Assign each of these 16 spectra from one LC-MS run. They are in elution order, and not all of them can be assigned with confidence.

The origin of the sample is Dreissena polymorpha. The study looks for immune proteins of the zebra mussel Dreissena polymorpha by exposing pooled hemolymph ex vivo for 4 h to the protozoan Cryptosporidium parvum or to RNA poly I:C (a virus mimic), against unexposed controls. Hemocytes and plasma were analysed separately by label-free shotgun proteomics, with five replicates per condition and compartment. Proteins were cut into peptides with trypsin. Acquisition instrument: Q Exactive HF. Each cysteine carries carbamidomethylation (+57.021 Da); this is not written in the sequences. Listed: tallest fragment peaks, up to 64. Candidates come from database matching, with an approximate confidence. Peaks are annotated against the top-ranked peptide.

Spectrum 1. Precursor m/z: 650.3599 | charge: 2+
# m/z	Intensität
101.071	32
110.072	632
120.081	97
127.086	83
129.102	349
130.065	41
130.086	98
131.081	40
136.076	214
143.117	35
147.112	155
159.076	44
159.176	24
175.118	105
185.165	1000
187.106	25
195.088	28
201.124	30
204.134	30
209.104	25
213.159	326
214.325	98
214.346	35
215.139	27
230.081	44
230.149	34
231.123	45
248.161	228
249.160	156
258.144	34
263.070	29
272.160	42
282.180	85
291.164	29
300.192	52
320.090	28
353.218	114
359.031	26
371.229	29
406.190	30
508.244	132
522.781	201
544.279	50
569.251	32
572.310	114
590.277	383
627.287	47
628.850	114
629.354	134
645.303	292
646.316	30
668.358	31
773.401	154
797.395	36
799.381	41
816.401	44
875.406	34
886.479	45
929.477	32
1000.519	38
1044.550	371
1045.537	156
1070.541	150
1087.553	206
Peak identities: 147.112 = y1 +K | 248.161 = y2 +T | 508.244 = y4 +ME | 645.303 = y5 +H | 816.401 = y6 +K(carb) | 929.477 = y7 +I | 1000.519 = y8 +A | 1087.553 = y9 +S | 544.279 = y9^2 | 213.159 = b2 +LV | 300.192 = b3 +S | 371.229 = b4 +A | 129.102 = y1-H2O | 130.086 = y1-NH3 | 230.149 = y2-H2O | 627.287 = y5-H2O | 799.381 = y6-NH3 | 1070.541 = y9-NH3 | 282.180 = b3-H2O | 353.218 = b4-H2O | 185.165 = a2 | 131.081 = int. SA-CO | 159.076 = int. SA | 187.106 = int. VS | 258.144 = int. VSA | 272.160 = int. SAI | 569.251 = int. K(carb)HME | 110.072 = imm(H)
Sequences that fit:
#1 LVSAIK(carb)HMETK, probability 90%

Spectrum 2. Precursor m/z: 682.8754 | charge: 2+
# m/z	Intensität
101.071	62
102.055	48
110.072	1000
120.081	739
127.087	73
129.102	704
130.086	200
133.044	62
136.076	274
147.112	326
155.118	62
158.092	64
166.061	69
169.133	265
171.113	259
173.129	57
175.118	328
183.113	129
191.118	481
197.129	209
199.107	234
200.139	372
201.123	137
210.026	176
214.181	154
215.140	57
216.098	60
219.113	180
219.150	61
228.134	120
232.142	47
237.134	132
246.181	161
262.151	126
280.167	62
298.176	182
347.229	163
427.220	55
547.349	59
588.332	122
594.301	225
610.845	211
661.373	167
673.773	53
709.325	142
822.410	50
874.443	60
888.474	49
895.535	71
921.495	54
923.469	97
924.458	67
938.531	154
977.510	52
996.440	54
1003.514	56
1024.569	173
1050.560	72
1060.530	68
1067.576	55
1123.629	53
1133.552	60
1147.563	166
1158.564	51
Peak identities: 147.112 = y1 +K | 246.181 = y2 +V | 347.229 = y3 +T | 547.349 = y5 +TV | 938.531 = y8 +GYK(carb) | 1067.576 = y9 +E | 199.107 = b2 +TP | 298.176 = b3 +V | 427.220 = b4 +E | 129.102 = y1-H2O | 130.086 = y1-NH3 | 921.495 = y8-NH3 | 280.167 = b3-H2O | 171.113 = a2 | 102.055 = imm(E) | 136.076 = imm(Y)
Sequences that fit:
#1 TPVEGYK(carb)TVTVK, probability 90%

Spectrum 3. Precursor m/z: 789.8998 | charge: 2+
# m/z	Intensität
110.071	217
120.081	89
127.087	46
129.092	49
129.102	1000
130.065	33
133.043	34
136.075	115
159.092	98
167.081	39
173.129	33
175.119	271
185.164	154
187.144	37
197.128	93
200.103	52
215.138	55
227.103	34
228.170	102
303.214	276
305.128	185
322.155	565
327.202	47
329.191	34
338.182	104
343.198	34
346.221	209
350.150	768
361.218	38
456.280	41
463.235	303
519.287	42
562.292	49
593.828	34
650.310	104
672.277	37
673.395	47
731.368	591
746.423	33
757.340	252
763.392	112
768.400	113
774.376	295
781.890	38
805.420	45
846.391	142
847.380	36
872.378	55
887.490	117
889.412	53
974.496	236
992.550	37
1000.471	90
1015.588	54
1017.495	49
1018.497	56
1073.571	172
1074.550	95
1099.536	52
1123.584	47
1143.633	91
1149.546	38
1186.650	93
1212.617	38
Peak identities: 175.119 = y1 +R | 346.221 = y2 +K(carb) | 774.376 = y6 | 889.412 = y7 +D | 350.150 = b2 +WY | 463.235 = b3 +I | 805.420 = b6 +VKD | 1017.495 = b8 +PD | 329.191 = y2-NH3 | 757.340 = y6-NH3 | 872.378 = y7-NH3 | 1099.536 = y9-NH3 | 1212.617 = y10-NH3 | 1000.471 = b8-NH3 | 322.155 = a2 | 343.198 = int. VKD | 456.280 = int. IVKD | 136.075 = imm(Y) | 159.092 = imm(W) | 1018.497 = b8 13C
Sequences that fit:
#1 WYIVKDPDTDK(carb)R, probability 50%
#2 WYIVK(carb)DPDTDKR, probability 30%

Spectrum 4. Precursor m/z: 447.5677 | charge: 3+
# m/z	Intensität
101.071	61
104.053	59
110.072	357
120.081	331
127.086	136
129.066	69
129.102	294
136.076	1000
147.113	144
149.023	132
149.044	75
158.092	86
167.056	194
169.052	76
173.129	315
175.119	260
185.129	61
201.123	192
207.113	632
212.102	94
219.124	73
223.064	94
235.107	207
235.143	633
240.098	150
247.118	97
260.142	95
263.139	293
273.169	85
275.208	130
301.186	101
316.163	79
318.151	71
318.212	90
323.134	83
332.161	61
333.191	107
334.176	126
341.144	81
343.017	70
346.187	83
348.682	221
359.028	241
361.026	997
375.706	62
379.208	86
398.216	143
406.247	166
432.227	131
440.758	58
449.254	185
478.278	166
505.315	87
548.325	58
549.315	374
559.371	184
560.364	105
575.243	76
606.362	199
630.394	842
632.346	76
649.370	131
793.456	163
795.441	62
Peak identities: 147.113 = y1 +K | 318.212 = y2 +K(carb) | 449.254 = y3 +M | 548.325 = y4 +V | 649.370 = y5 +T | 235.107 = b2 +SF | 129.102 = y1-H2O | 301.186 = y2-NH3 | 432.227 = y3-NH3 | 632.346 = y5-NH3 | 575.243 = b5-H2O | 207.113 = a2 | 101.071 = imm(Q) | 104.053 = imm(M) | 120.081 = imm(F)
Sequences that fit:
#1 SFEQTVTVMK(carb)K, probability 75%

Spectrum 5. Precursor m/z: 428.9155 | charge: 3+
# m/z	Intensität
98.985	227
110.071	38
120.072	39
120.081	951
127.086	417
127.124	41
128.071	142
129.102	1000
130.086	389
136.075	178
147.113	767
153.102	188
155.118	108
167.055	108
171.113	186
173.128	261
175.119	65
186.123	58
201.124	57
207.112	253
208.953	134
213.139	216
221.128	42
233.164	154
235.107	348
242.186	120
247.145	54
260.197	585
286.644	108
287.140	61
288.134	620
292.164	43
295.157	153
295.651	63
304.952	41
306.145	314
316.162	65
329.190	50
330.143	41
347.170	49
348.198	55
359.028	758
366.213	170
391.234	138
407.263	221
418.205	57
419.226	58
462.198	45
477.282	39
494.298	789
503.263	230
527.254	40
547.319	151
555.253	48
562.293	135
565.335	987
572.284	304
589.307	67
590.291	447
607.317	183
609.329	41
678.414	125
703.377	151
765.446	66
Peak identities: 147.113 = y1 +K | 260.197 = y2 +I | 407.263 = y3 +F | 494.298 = y4 +S | 565.335 = y5 +A | 678.414 = y6 +L | 765.446 = y7 +S | 292.164 = b2 +KY | 607.317 = b5 +GK(carb)S | 129.102 = y1-H2O | 130.086 = y1-NH3 | 242.186 = y2-H2O | 547.319 = y5-H2O | 503.263 = b4-NH3 | 589.307 = b5-H2O | 590.291 = b5-NH3 | 295.157 = b5-H2O^2 | 295.651 = b5-NH3^2 | 703.377 = b6-NH3 | 173.128 = int. SL-CO | 201.124 = int. SL | 207.112 = int. SF-CO | 235.107 = int. SF | 288.134 = int. ASF-H2O | 306.145 = int. ASF | 316.162 = int. GK(carb)S | 419.226 = int. LASF | 120.081 = imm(F) | 136.075 = imm(Y)
Sequences that fit:
#1 KYGK(carb)SLASFIK, probability 80%
#2 K(carb)YGKSLASFIK, probability 10%

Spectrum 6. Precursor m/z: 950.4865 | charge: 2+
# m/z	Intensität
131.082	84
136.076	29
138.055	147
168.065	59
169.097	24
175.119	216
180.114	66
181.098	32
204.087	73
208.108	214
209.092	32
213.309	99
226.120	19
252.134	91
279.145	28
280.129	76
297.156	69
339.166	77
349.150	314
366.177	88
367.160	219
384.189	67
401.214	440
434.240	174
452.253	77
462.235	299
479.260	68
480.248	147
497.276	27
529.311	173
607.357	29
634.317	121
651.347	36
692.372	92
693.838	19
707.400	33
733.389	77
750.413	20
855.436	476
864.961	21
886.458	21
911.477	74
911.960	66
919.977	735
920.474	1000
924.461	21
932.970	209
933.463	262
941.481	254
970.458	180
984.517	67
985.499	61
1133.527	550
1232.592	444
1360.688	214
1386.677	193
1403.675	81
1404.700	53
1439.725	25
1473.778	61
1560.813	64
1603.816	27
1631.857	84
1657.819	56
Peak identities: 175.119 = y1 +R | 401.214 = y3 +PE | 529.311 = y4 +K | 692.372 = y5 +Y | 855.436 = y6 +Y | 970.458 = y7 +D | 1133.527 = y8 +Y | 1232.592 = y9 +V | 1403.675 = y10 +K(carb) | 1603.816 = y12 +SI | 886.458 = y14^2 +PA | 226.120 = b2 +QP | 297.156 = b3 +A | 384.189 = b4 +S | 497.276 = b5 +I | 1386.677 = y10-NH3 | 693.838 = y10-NH3^2 | 1657.819 = y13-NH3 | 208.108 = b2-H2O | 209.092 = b2-NH3 | 279.145 = b3-H2O | 280.129 = b3-NH3 | 366.177 = b4-H2O | 367.160 = b4-NH3 | 479.260 = b5-H2O | 480.248 = b5-NH3 | 651.347 = b6-NH3 | 750.413 = b7-NH3 | 941.481 = precursor-H2O^2 | 169.097 = int. PA | 434.240 = int. K(carb)VY | 136.076 = imm(Y)
Sequences that fit:
#1 QPASIK(carb)VYDYYKPER, probability 70%
#2 QPASLK(carb)VYDYYKPER, probability 20%

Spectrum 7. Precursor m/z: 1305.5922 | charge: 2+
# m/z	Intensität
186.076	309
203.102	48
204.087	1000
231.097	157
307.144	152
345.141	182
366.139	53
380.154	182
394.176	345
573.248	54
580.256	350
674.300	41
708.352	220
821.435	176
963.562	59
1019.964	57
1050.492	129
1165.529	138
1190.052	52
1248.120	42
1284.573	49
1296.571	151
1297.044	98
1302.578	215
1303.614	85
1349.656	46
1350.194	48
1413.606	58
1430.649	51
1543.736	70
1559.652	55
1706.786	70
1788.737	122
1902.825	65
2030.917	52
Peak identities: 307.144 = y2 +CK | 394.176 = y3 +S | 580.256 = y4 +W | 708.352 = y5 +K | 821.435 = y6 +L | 1190.052 = y19^2 | 231.097 = b2 +TE | 345.141 = b3 +N | 573.248 = b5 +LD | 674.300 = b6 +T | 203.102 = a2 | 1296.571 = precursor-NH3^2
Sequences that fit:
#1 TENLDTNDYLQ(deam)HDIDLKWSCK with an M+1 precursor, probability 45%
#2 TENLDTN(deam)DYLQHDIDLKWSCK with an M+1 precursor, probability 45%

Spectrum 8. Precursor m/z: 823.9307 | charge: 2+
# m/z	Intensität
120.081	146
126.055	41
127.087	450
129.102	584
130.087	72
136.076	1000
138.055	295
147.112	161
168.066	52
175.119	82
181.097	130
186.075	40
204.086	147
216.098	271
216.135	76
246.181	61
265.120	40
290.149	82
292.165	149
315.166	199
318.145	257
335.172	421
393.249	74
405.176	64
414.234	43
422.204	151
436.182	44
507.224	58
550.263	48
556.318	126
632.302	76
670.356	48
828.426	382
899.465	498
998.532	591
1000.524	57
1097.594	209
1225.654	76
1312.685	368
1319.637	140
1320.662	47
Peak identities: 147.112 = y1 +K | 246.181 = y2 +V | 393.249 = y3 +F | 556.318 = y4 +Y | 670.356 = y5 +N | 828.426 = y7 +GT | 899.465 = y8 +A | 998.532 = y9 +V | 1097.594 = y10 +V | 1225.654 = y11 +Q | 1312.685 = y12 +S | 335.172 = b2 +YK(carb) | 422.204 = b3 +S | 550.263 = b4 +Q | 129.102 = y1-H2O | 130.087 = y1-NH3 | 318.145 = b2-NH3 | 405.176 = b3-NH3 | 632.302 = b5-NH3 | 216.098 = int. SQ | 315.166 = int. SQV | 414.234 = int. SQVV | 436.182 = int. GTNY | 120.081 = imm(F) | 136.076 = imm(Y)
Sequences that fit:
#1 YK(carb)SQVVAGTNYFVK, probability 85%

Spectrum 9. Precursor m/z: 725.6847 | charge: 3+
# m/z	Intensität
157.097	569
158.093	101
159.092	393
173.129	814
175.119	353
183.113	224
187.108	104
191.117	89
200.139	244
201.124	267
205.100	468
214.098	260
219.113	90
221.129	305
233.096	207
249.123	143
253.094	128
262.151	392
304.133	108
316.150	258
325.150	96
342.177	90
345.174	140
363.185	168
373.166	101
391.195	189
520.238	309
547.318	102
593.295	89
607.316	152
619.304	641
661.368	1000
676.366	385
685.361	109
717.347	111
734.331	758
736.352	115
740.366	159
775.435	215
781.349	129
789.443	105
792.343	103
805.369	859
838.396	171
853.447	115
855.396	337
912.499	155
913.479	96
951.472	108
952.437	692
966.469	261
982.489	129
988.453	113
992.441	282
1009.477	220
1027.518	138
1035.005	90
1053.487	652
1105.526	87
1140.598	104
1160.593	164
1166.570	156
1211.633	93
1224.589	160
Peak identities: 175.119 = y1 +R | 262.151 = y2 +S | 391.195 = y3 +E | 520.238 = y4 +E | 619.304 = y5 +V | 734.331 = y6 +D | 805.369 = y7 +A | 952.437 = y8 +F | 1053.487 = y9 +T | 1166.570 = y10 +I | 201.124 = b2 +SL | 316.150 = b3 +D | 781.349 = b7 | 1009.477 = b9 +GK(carb) | 158.093 = y1-NH3 | 183.113 = b2-H2O | 325.150 = b6-NH3^2 | 992.441 = b9-NH3 | 1105.526 = b10-NH3 | 173.129 = a2 | 191.117 = int. FA-CO | 219.113 = int. FA | 221.129 = int. TF-CO | 249.123 = int. TF | 253.094 = int. HD
Sequences that fit:
#1 SLDVNHDGK(carb)ITFADVEESR, probability 90%

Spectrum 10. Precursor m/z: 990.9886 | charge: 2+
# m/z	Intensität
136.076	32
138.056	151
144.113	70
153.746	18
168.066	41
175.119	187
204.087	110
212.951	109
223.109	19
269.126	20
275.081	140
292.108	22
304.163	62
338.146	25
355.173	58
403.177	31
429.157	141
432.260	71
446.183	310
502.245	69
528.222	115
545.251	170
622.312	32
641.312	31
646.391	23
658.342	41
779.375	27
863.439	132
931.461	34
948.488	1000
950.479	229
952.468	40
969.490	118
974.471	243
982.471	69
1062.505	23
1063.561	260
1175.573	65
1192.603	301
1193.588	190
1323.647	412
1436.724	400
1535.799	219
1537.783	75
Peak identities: 175.119 = y1 +R | 304.163 = y2 +E | 432.260 = y3 +K | 646.391 = y5 +TL | 863.439 = y7 +GC | 950.479 = y8 +S | 1063.561 = y9 +L | 1192.603 = y10 +E | 1323.647 = y11 +M | 1436.724 = y12 +L | 1535.799 = y13 +V | 275.081 = b2 +NC | 446.183 = b3 +K(carb) | 545.251 = b4 +V | 658.342 = b5 +L | 1175.573 = b10 | 429.157 = b3-NH3 | 528.222 = b4-NH3 | 641.312 = b5-NH3 | 982.471 = precursor-NH3^2
Sequences that fit:
#1 NCK(carb)VLMELSGCTLKER, probability 90%

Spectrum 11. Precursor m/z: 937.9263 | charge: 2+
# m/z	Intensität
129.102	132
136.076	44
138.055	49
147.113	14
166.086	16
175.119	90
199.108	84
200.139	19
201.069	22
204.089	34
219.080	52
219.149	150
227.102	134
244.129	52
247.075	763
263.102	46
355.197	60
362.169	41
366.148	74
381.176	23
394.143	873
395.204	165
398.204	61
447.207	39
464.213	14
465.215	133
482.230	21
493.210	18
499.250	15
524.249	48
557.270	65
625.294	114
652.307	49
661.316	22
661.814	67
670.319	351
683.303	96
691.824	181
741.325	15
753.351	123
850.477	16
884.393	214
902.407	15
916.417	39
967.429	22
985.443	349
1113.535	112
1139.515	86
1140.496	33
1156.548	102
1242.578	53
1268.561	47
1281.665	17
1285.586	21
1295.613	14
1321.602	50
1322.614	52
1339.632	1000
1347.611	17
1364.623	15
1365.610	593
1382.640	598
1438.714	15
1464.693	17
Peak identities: 175.119 = y1 +R | 395.204 = y3 +GY | 524.249 = y4 +E | 625.294 = y5 +T | 753.351 = y6 +Q | 884.393 = y7 +M | 985.443 = y8 +T | 1156.548 = y9 +K(carb) | 1285.586 = y10 +E | 1382.640 = y11 +P | 691.824 = y11^2 | 247.075 = b2 +MD | 394.143 = b3 +F | 493.210 = b4 +V | 967.429 = y8-H2O | 1139.515 = y9-NH3 | 1268.561 = y10-NH3 | 1364.623 = y11-H2O | 1365.610 = y11-NH3 | 683.303 = y11-NH3^2 | 1464.693 = y12-NH3 | 219.080 = a2 | 366.148 = a3 | 465.215 = a4 | 199.108 = int. PE-CO | 227.102 = int. PE | 263.102 = int. DF | 362.169 = int. DFV | 398.204 = int. PEK(carb) | 499.250 = int. PEK(carb)T | 136.076 = imm(Y)
Sequences that fit:
#1 MDFVPEK(carb)TMQTEGYR, probability 90%

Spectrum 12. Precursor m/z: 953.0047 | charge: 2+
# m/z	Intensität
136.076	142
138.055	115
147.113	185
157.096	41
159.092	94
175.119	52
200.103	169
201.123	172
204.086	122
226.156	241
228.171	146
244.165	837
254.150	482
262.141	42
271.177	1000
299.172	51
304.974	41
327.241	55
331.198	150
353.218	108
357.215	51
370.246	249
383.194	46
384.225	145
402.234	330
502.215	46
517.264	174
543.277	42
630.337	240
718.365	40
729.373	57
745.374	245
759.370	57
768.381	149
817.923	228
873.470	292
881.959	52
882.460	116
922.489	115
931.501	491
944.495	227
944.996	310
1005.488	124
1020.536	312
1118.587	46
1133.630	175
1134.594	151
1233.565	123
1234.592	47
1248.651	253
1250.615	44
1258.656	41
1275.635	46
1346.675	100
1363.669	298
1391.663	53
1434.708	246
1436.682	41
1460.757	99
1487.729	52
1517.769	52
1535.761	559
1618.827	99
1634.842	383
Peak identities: 147.113 = y1 +K | 244.165 = y2 +P | 331.198 = y3 +S | 402.234 = y4 +A | 517.264 = y5 +D | 630.337 = y6 +I | 745.374 = y7 +D | 873.470 = y8 +K | 1020.536 = y9 +F | 1133.630 = y10 +L | 1248.651 = y11 +D | 1363.669 = y12 +D | 1434.708 = y13 +A | 1535.761 = y14 +T | 768.381 = y14^2 | 1634.842 = y15 +V | 817.923 = y15^2 | 271.177 = b2 +VK(carb) | 370.246 = b3 +V | 226.156 = y2-H2O | 384.225 = y4-H2O | 1517.769 = y14-H2O | 759.370 = y14-H2O^2 | 254.150 = b2-NH3 | 353.218 = b3-NH3 | 1258.656 = b11-NH3 | 944.495 = precursor-NH3^2 | 201.123 = int. VT | 357.215 = int. KDI | 944.996 = precursor-NH3^2 13C
Sequences that fit:
#1 VK(carb)VTADDLFKDIDASPK, probability 55%
#2 (carb)-VKVTADDLFKDIDASPK, probability 30%

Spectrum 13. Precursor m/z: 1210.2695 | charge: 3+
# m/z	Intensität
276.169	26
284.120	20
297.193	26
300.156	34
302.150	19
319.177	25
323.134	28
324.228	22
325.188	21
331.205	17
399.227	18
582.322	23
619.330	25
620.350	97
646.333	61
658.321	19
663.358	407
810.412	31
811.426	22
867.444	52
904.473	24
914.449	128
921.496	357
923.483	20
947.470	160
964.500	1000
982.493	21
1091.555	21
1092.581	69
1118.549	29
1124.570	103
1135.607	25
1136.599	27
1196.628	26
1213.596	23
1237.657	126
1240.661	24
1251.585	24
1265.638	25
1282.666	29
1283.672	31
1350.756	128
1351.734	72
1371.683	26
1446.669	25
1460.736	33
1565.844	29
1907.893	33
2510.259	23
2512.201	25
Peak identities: 867.444 = y7 | 1124.570 = y9 +KE | 1237.657 = y10 +I | 619.330 = y10^2 | 1350.756 = y11 +L | 914.449 = b18^2 | 1251.585 = b23^2 | 1371.683 = b25-NH3^2
Sequences that fit:
#1 NGGENDQANMASVIKQLGFDWLIKENSTNLYR with an M+3 precursor, probability 55%

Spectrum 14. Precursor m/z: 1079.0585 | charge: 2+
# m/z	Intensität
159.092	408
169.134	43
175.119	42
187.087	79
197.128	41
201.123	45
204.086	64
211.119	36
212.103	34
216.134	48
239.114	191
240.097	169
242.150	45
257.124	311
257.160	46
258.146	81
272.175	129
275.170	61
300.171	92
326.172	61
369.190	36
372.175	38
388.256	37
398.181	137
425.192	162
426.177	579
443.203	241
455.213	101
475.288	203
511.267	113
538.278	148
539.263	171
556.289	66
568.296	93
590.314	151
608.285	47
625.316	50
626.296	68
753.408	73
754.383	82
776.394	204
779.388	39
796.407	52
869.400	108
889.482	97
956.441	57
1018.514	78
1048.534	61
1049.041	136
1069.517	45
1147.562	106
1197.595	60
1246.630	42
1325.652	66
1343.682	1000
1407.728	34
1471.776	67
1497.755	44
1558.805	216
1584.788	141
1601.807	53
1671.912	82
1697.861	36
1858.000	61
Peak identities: 275.170 = y2 +QK | 388.256 = y3 +L | 475.288 = y4 +S | 590.314 = y5 +D | 776.394 = y6 +W | 889.482 = y7 +L | 1018.514 = y8 +E | 1147.562 = y9 +E | 1246.630 = y10 +V | 1343.682 = y11 +P | 1601.807 = y13 +SK(carb) | 257.124 = b2 +QQ | 443.203 = b3 +W | 556.289 = b4 +I | 257.160 = y2-H2O | 258.146 = y2-NH3 | 1497.755 = y12-NH3 | 1584.788 = y13-NH3 | 1697.861 = y14-NH3 | 239.114 = b2-H2O | 240.097 = b2-NH3 | 425.192 = b3-H2O | 426.177 = b3-NH3 | 538.278 = b4-H2O | 539.263 = b4-NH3 | 626.296 = b5-NH3 | 796.407 = b6-H2O | 169.134 = int. PV-CO | 197.128 = int. PV | 201.123 = int. IS | 242.150 = int. LQ | 272.175 = int. WI-CO | 300.171 = int. WI | 326.172 = int. PVE | 372.175 = int. EEL | 455.213 = int. PVEE | 568.296 = int. PVEEL | 159.092 = imm(W)
Sequences that fit:
#1 QQWISK(carb)PVEELWDSLQK, probability 90%

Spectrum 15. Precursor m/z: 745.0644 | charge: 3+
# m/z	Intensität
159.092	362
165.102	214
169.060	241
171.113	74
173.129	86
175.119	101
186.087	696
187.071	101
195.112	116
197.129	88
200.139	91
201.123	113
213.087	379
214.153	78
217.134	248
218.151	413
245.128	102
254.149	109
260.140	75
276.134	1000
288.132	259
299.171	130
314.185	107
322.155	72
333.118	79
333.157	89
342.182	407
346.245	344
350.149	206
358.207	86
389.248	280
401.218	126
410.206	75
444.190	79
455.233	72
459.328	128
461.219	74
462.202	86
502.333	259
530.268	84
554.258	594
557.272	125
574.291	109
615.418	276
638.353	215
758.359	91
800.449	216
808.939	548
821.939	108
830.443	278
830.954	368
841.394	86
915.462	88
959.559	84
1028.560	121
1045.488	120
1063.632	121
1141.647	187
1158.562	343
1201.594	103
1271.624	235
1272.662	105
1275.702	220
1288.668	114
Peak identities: 218.151 = y2 +AK | 389.248 = y3 +K(carb) | 502.333 = y4 +I | 615.418 = y5 +I | 959.559 = y8 +GTW | 830.443 = y14^2 | 186.087 = b2 +GQ | 333.157 = b3 +F | 461.219 = b4 +Q | 574.291 = b5 +L | 915.462 = b8 +PPF | 200.139 = y2-H2O | 201.123 = y2-NH3 | 821.939 = y14-NH3^2 | 169.060 = b2-NH3 | 444.190 = b4-NH3 | 557.272 = b5-NH3 | 342.182 = int. PPF | 401.218 = int. TWI | 554.258 = int. PPFPD | 159.092 = imm(W)
Sequences that fit:
#1 GQFQLPPFPDFGTWIIK(carb)AK, probability 55%

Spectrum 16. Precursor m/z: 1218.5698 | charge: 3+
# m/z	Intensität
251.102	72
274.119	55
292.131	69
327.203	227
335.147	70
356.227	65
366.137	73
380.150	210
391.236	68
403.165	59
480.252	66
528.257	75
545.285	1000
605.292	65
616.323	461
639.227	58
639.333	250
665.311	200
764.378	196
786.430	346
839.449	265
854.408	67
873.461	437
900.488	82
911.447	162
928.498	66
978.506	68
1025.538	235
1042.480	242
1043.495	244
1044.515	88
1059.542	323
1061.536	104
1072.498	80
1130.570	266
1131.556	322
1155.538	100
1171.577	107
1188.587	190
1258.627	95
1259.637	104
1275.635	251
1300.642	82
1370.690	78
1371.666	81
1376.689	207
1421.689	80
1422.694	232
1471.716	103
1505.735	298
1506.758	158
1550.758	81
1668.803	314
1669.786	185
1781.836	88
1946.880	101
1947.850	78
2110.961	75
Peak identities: 335.147 = y2 +CR | 545.285 = y4 +PI | 616.323 = y5 +A | 786.430 = y7 +GL | 873.461 = y8 +S | 1059.542 = y9 +W | 1130.570 = y10 +A | 1258.627 = y11 +Q | 1421.689 = y12 +Y | 1550.758 = y13 +E | 251.102 = b2 +YS | 528.257 = y4-NH3 | 292.131 = int. GYA | 403.165 = int. CLE | 1259.637 = y11 13C | 1422.694 = y12 13C
Sequences that fit:
#1 YSCDIGYALEGQEEIVCLEYQAWSGLAPICR with an M+3 precursor, probability 90%